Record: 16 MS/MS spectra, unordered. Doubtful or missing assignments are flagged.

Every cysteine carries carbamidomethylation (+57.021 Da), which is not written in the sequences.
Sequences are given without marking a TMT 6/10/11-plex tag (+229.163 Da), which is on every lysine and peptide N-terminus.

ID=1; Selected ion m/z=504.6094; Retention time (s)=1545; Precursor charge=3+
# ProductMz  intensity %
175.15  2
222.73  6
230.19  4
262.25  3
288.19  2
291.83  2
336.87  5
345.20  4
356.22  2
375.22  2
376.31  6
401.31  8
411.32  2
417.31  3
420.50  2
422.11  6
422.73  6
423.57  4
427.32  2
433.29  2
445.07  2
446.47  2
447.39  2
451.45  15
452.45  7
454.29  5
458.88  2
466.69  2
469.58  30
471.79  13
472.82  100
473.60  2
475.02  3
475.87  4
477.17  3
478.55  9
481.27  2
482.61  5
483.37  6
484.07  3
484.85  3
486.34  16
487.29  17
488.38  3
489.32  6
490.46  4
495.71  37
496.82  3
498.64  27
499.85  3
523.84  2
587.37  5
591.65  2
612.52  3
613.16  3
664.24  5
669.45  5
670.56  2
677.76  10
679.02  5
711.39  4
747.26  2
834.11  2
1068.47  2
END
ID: SHQEELDRLR - 90%
Modified residues: only the fixed ones | Explained intensity: 13% | Protein: FK506-binding protein 15 (Fkbp15, Q6P9Q6)
Peak identities: precursor-18^3 at 498.64 | y6^2 at 401.31 | y5^2 at 336.87 | b2 at 454.29 | b9^2 at 669.45 | b4 at 711.39 | y3-17 at 427.32 | b4^2 at 356.22 | b7 at 1068.47

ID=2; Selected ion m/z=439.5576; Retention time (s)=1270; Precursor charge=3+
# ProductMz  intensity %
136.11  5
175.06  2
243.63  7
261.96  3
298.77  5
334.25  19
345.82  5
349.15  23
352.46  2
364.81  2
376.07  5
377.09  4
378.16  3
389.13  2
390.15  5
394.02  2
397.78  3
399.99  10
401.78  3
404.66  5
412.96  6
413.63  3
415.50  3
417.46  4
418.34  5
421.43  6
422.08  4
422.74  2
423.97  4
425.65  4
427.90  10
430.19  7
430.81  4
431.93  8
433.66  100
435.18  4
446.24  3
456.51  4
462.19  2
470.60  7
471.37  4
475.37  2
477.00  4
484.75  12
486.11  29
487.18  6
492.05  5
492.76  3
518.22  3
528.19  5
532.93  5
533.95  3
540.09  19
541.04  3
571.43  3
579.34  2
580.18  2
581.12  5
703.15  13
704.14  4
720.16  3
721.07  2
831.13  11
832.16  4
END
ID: FYYQHSSR - 99%
Modified residues: only the fixed ones | Explained intensity: 51% | Protein: Bis(5'-adenosyl)-triphosphatase enpp4 (Enpp4, Q8BTJ4)
Peak identities: precursor-18^3 at 433.66 | y4 at 486.11 | y3 or a1 at 349.15 | b2 at 540.09 | b3 at 703.15 | b5^2 at 484.75 | b4 at 831.13 | y7^2 at 470.60 | y4 isotope at 487.18 | b3 isotope at 704.14 | b4 isotope at 832.16 | b2 isotope at 541.04 | y2 at 261.96

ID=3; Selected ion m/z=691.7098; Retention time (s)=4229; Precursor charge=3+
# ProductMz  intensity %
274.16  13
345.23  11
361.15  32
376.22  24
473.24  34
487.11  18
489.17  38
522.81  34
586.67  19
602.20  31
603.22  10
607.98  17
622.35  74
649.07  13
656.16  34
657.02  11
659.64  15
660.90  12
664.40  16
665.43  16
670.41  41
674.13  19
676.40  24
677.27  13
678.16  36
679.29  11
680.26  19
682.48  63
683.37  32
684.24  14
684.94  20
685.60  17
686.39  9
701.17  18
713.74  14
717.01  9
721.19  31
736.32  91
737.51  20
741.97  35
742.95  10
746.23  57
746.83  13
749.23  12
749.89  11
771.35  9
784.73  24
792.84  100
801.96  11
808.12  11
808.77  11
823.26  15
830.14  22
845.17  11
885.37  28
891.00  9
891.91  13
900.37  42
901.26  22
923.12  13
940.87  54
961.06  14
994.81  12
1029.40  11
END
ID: GTESLQQAQAEVLQSVR - 99%
Modified residues: only the fixed ones | Explained intensity: 39% | Protein: F-BAR and double SH3 domains protein 1 (Fchsd1, Q6PFY1)
Peak identities: b13^2 at 792.84 | b12^2 at 736.32 | b10^2 at 622.35 | b16-18^2 at 940.87 | b15^2 at 900.37 | y4 at 489.17 | b8^2 at 522.81 | y3 at 361.15 | y5 at 602.20 | y7 at 830.14 | b9^2 at 586.67 | y6 at 701.17 | y2 at 274.16 | b6 at 845.17 | y9 at 1029.40 | y5 isotope at 603.22

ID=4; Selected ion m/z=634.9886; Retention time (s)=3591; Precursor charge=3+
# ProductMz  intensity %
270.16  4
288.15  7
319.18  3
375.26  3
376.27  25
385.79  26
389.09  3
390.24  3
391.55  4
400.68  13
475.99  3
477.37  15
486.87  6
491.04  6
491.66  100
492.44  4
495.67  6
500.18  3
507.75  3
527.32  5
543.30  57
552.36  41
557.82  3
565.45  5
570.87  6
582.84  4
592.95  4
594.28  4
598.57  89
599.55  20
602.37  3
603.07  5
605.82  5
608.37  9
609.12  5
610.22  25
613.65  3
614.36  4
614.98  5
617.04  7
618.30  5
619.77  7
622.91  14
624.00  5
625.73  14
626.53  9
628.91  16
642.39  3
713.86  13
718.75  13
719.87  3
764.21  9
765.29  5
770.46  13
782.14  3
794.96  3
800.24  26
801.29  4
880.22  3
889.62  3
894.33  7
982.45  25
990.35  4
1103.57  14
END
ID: DAETNETIYCTK - 90%
Modified residues: only the fixed ones | Explained intensity: 30% | Protein: Ral GTPase-activating protein subunit alpha-1 (Ralgapa1, Q6GYP7)
Peak identities: b8-18^2 at 543.30 | b8^2 at 552.36 | y4 at 800.24 | y1 at 376.27 | y2 at 477.37 | b8 at 1103.57 | b10^2 at 713.86 | y4^2 at 400.68 | b11^2 at 764.21 | b3-18 at 527.32 | y4 isotope at 801.29 | b7 at 990.35 | b6 at 889.62 | y6^2 at 507.75

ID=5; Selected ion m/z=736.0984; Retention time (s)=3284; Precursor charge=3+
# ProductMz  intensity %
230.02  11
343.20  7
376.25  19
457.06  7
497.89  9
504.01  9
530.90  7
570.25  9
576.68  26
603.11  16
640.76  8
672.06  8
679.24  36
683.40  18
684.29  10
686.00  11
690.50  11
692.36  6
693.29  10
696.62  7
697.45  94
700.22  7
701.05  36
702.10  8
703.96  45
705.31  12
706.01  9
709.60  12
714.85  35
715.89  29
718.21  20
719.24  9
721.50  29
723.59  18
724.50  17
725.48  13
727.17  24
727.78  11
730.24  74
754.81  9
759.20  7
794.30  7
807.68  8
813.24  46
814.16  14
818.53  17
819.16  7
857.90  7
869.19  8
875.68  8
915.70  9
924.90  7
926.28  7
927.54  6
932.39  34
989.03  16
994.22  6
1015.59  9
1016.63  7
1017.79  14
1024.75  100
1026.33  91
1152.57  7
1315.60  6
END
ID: INLQDLQGTCTKK - 99%
Modified residues: only the fixed ones | Explained intensity: 32% | Protein: 3-hydroxy-3-methylglutaryl-coenzyme A reductase (Hmgcr, Q01237)
Peak identities: y8^2 at 697.45 | precursor-18^3 at 730.24 | b5 at 813.24 | y12^2 at 932.39 | y6^2 at 576.68 | y1 at 376.25 | b5 isotope at 814.16 | y9^2 at 754.81 | b3 at 570.25 | y4^2 or y9-18^3 at 497.89 | y9^3 at 504.01 | y7^2 at 640.76 | y11^2 at 875.68 | y6 at 1152.57 | b1 at 343.20 | y10^2 at 819.16

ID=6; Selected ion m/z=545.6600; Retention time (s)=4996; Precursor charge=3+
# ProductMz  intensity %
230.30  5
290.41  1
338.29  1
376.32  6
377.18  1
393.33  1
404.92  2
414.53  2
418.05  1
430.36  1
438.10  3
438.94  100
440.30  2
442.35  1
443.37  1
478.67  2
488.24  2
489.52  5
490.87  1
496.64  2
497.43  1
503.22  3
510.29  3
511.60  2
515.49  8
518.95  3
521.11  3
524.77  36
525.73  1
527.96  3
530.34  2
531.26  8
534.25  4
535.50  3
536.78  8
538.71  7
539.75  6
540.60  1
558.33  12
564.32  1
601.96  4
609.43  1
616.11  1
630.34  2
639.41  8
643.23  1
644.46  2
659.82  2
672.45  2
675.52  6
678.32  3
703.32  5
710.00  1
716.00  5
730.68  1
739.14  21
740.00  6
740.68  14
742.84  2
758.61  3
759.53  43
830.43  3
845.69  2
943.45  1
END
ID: STLIDALCRK - 99%
Modified residues: only the fixed ones | Explained intensity: 44% | Protein: Tripeptidyl-peptidase 2 (Tpp2, Q64514)
Peak identities: y5^2 at 438.94 | b5 at 759.53 | y2-17 at 515.49 | b3 at 531.26 | y1 at 376.32 | b6 at 830.43 | y9^2 at 659.82 | b4 at 644.46 | y1 isotope at 377.18

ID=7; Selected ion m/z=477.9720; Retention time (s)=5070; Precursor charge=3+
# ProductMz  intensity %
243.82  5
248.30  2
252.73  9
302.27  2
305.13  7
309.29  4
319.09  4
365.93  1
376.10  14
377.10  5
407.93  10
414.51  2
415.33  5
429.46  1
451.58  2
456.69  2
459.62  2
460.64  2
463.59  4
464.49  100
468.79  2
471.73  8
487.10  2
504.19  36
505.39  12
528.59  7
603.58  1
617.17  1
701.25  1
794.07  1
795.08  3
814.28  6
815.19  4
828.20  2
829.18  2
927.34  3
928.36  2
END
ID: FPELVIQK - 95%
Modified residues: only the fixed ones | Explained intensity: 71% | Protein: Protocadherin 17 (Pcdh17, Q5HZI5)
Peak identities: b6^2 at 464.49 | y2 at 504.19 | y1 at 376.10 | y2 isotope at 505.39 | b5^2 at 407.93 | y2^2 at 252.73 | y5^2 at 415.33 | b1 at 377.10 | y3^2 at 309.29

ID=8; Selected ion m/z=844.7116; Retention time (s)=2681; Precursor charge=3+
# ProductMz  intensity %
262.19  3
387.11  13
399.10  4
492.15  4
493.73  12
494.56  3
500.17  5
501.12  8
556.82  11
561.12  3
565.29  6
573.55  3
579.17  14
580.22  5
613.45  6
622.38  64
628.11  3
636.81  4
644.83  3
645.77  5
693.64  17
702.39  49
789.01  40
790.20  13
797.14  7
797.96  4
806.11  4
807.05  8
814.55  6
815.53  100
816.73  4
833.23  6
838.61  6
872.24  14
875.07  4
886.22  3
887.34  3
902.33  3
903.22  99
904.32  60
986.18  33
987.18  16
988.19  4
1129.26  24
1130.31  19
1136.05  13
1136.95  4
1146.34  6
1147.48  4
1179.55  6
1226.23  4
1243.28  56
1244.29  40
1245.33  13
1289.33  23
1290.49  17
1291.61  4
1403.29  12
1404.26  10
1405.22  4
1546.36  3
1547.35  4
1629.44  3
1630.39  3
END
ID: DFSPINPECPCPTCQTHSR - 99%
Modified residues: only the fixed ones | Explained intensity: 83% | Protein: Queuine tRNA-ribosyltransferase catalytic subunit 1 (Qtrt1, Q9JMA2)
Peak identities: y13^2 at 815.53 | b6 at 903.22 | y10^2 at 622.38 | b6 isotope at 904.32 | y10 at 1243.28 | y11^2 at 702.39 | b5 at 789.01 | y10 isotope at 1244.29 | y8 at 986.18 | b8 or y9-17 at 1129.26 | b9 at 1289.33 | b9 isotope at 1290.49 | b10^2 at 693.64 | y8 isotope at 987.18 | b3 at 579.17 | y14^2 at 872.24 | b5 isotope at 790.20 | b17^2 at 1136.05 | y11 at 1403.29 | y8^2 at 493.73 | y11 isotope at 1404.26 | precursor-18^3 at 838.61 | b18^2 at 1179.55 | y9 at 1146.34 | b3 isotope at 580.22 | y3 at 399.10 | y13-18^2 at 806.11 | y9 isotope at 1147.48 | b2 at 492.15 | y10-17 at 1226.23 | b6-17 at 886.22 | y5 at 628.11 | b3-18 at 561.12 | y9^2 at 573.55 | b11 at 1546.36 | y13 isotope at 1630.39 | y13 at 1629.44

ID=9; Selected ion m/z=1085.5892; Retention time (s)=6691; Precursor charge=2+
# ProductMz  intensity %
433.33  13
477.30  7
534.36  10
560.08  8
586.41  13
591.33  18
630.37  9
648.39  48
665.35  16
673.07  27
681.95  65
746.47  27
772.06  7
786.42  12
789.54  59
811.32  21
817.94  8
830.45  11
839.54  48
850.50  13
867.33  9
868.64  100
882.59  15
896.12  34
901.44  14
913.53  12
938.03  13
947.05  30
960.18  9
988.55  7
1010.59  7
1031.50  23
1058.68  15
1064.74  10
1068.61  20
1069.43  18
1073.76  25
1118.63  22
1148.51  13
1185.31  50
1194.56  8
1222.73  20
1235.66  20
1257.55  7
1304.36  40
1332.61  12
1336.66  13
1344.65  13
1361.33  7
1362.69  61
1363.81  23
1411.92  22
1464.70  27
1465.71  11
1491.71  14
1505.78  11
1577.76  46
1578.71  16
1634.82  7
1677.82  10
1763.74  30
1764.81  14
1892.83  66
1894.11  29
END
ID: ILASSLVYNISDGQFASR - 60%
Peak identities: y6-17 at 648.39 | y5-17 at 591.33 | y6 at 665.35 | b8-18 at 1058.68 | y8-17 at 850.50 | a4 at 586.41 | b7 at 913.53 | a6 at 786.42 | b12 at 1505.78 | y8 at 867.33 | y11 at 1257.55

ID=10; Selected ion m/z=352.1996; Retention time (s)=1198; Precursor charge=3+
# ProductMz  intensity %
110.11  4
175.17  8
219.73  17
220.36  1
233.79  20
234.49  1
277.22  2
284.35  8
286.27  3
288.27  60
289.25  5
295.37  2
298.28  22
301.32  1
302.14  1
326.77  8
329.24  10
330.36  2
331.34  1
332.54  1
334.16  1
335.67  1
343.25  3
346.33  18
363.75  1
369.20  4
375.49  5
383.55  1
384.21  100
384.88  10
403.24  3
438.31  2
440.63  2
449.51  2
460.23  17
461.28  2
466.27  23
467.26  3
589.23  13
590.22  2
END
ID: VHEGDLR - 99%
Modified residues: only the fixed ones | Explained intensity: 81%
Peak identities: b5^2 at 384.21 | y2 at 288.27 | b2 at 466.27 | b3^2 at 298.28 | b2^2 at 233.79 | precursor-18^3 at 346.33 | y4 at 460.23 | y5 at 589.23 | b1 at 329.24 | y1 at 175.17 | b4^2 at 326.77 | immonium H at 110.11 | y5-18^2 at 286.27 | b2 isotope at 467.26 | y3 at 403.24 | y5 isotope at 590.22 | y4 isotope at 461.28

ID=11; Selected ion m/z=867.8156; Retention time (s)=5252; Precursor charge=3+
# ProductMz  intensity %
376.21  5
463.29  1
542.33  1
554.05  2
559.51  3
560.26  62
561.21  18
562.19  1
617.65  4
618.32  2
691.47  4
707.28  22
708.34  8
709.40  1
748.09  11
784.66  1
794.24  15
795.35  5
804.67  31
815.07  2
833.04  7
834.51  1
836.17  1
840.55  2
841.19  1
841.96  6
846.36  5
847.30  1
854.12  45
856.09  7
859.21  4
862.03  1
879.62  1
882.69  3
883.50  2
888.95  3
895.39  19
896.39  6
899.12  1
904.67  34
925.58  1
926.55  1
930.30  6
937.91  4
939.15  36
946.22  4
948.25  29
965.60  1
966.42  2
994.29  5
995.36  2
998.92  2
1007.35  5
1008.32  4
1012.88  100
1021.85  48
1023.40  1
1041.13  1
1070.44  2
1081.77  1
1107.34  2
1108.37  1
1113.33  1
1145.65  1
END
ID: SRPEFATTDFILVTSFPSK - 99%
Modified residues: only the fixed ones | Explained intensity: 82% | Protein: UBX domain-containing protein 2B (Ubxn2b, Q0KL01)
Peak identities: b16-17^2 or b16-18^2 at 1012.88 | y3 at 560.26 | b16^2 at 1021.85 | b13^2 at 854.12 | b15-18^2 at 939.15 | b14^2 at 904.67 | b12^2 at 804.67 | b15^2 at 948.25 | y4 at 707.28 | y6 at 895.39 | y3 isotope at 561.21 | y5 at 794.24 | b11^2 at 748.09 | y4 isotope at 708.34 | y6 isotope at 896.39 | y1 at 376.21 | b5 at 846.36 | b9^2 at 617.65 | b10^2 at 691.47 | b5 isotope at 847.30

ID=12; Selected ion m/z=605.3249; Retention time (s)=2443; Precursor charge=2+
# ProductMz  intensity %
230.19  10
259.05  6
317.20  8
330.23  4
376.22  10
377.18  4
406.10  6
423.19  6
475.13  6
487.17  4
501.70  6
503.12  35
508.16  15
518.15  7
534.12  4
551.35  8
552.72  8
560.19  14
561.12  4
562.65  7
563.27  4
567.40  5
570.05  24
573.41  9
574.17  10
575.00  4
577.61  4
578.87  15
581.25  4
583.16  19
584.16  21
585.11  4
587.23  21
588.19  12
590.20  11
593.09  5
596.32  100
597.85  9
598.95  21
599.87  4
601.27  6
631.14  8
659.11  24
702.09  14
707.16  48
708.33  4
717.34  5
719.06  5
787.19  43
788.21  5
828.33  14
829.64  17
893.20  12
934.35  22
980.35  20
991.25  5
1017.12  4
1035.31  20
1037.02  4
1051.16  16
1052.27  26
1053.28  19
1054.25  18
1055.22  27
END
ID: SGEGVQFTR - 99%
Modified residues: only the fixed ones | Explained intensity: 41% | Protein: Mitogen-activated protein kinase-binding protein 1 (Mapkbp1, Q6NS57)
Peak identities: precursor-18^2 at 596.32 | y6 at 707.16 | b6 at 787.19 | b3 at 503.12 | b5 at 659.11 | b7 at 934.35 | b8 at 1035.31 | b4 at 560.19 | y8 at 893.20 | a5 at 631.14 | a3 at 475.13 | y3-17 at 406.10 | b6 isotope at 788.21 | b4 isotope at 561.12 | y6 isotope at 708.33 | y4-17 at 534.12

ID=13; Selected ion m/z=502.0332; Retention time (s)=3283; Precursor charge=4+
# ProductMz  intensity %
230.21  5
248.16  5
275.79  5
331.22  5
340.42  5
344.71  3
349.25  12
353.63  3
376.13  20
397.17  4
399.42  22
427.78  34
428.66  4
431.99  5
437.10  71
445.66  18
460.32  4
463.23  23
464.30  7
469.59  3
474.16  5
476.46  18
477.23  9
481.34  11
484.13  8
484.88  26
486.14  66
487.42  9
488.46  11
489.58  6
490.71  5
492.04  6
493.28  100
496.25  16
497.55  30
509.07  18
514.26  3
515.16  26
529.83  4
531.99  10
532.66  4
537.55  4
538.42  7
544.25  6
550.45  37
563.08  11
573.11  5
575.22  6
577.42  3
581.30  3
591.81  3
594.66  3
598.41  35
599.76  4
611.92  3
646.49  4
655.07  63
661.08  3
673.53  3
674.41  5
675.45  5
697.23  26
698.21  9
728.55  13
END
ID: YAIHCIHAIFSSK - 99%
Modified residues: only the fixed ones | Explained intensity: 48% | Protein: Sister chromatid cohesion protein PDS5 homolog B (Pds5b, Q4VA53)
Peak identities: b9^3 at 437.10 | b10^3 at 486.14 | b9^2 at 655.07 | y3 at 550.45 | b8^2 at 598.41 | precursor-18^4 at 497.55 | y4 at 697.23 | y2 at 463.23 | b8^3 at 399.42 | y1 at 376.13 | b10^2 at 728.55 | y4^2 at 349.25 | b7^2 at 563.08 | y4 isotope at 698.21

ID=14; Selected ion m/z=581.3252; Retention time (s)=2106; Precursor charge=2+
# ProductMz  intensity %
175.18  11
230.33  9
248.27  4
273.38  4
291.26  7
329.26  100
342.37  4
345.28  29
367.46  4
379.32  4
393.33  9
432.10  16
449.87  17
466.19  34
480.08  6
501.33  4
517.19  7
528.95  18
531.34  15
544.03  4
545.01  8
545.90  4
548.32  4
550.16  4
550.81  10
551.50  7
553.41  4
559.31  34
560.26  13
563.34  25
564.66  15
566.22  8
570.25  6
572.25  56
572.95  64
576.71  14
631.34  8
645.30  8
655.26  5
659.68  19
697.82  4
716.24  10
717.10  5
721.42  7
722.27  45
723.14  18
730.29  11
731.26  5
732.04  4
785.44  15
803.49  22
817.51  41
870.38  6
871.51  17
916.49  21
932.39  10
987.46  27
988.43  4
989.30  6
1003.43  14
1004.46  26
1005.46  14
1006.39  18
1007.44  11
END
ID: DSVNGTLAR - 99%
Modified residues: only the fixed ones | Explained intensity: 26% | Protein: IQ motif and SEC7 domain-containing protein 2 (Iqsec2, Q5DU25)
Peak identities: precursor-18^2 at 572.25 | y8 at 817.51 | b1 at 345.28 | b8 at 987.46 | b6 at 803.49 | b7 at 916.49 | b3 at 531.34 | b6-18 at 785.44 | y1 at 175.18 | y6 at 631.34 | b4 at 645.30 | b8 isotope at 988.43

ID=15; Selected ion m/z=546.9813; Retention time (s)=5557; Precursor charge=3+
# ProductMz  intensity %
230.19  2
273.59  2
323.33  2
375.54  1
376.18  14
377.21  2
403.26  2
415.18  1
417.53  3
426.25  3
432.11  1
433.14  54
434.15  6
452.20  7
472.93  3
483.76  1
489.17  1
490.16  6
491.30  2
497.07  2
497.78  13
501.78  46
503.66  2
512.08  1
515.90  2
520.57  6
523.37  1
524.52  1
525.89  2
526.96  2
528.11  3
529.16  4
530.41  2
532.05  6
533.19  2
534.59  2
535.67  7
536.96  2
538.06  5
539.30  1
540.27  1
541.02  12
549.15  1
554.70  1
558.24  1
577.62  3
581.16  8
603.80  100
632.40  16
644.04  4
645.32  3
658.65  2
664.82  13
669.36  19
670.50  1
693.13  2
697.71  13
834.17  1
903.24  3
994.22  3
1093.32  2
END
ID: LEYQACVLGK - 99%
Modified residues: only the fixed ones | Explained intensity: 54% | Protein: Testican-3 (Spock3, Q8BKV0)
Peak identities: b8^2 at 603.80 | y2 at 433.14 | b9^2 at 632.40 | y1 at 376.18 | b6^2 at 497.78 | precursor-18^3 at 541.02 | y2 isotope at 434.15 | y3-17 at 529.16 | b6 at 994.22 | b5^2 at 417.53 | y4 at 645.32 | y5^2 at 403.26 | b7 at 1093.32 | y1 isotope at 377.21

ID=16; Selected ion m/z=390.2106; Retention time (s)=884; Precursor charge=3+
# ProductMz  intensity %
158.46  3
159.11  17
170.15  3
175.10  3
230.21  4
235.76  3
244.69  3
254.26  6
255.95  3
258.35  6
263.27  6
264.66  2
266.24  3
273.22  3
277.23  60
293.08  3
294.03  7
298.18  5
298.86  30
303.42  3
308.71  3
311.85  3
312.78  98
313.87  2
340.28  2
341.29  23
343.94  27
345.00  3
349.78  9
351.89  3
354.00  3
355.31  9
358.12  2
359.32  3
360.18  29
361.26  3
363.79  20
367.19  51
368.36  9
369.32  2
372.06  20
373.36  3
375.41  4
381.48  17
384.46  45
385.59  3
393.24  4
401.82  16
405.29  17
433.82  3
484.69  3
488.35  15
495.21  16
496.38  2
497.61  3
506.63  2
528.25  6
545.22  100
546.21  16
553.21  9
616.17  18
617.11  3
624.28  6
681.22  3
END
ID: HWAGQGQR - 99%
Modified residues: only the fixed ones | Explained intensity: 67% | Protein: Protein SCO2 homolog, mitochondrial (Sco2, Q8VCL2)
Peak identities: y5 at 545.22 | b3^2 at 312.78 | b2^2 at 277.23 | b1 at 367.19 | precursor-18^3 at 384.46 | y3 at 360.18 | b4^2 at 341.29 | y6 at 616.17 | immonium W at 159.11 | b5^2 at 405.29 | y5 isotope at 546.21 | y7^2 at 401.82 | y4 at 488.35 | b1 isotope at 368.36 | b2 at 553.21 | b3 at 624.28 | y6 isotope at 617.11 | y1 at 175.10 | y3 isotope at 361.26 | y6^2 at 308.71

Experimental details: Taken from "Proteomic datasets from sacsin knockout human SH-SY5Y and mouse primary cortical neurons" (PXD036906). The sample was sourced from Mus musculus. Proteolysis was carried out with trypsin. Which fragmentation method? CID. Expect fragment mass errors of up to 0.5 m/z.